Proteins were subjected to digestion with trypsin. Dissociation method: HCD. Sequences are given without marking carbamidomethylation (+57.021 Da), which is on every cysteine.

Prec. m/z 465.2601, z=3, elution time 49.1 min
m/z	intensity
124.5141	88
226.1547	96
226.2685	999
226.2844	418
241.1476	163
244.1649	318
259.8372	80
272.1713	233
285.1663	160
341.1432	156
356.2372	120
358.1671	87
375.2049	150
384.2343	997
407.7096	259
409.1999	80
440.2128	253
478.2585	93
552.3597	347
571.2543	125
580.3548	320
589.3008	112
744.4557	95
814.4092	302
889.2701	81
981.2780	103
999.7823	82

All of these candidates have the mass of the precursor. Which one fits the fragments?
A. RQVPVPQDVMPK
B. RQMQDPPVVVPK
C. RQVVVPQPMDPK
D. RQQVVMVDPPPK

A (RQVPVPQDVMPK). Totals of matched b and y ions: 9 for A, 2 for B, 3 for C and 2 for D.

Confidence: very strong
Peaks accounted for: 226.1547 y2-H2O; 241.1476 b4^2; 244.1649 y2; 285.1663 b2; 341.1432 PQD internal; 356.2372 a3; 375.2049 y3; 384.2343 b3; 407.7096 y7^2; 440.2128 VPQD internal; 552.3597 a5; 571.2543 PQDVM internal; 580.3548 b5; 589.3008 y5; 814.4092 y7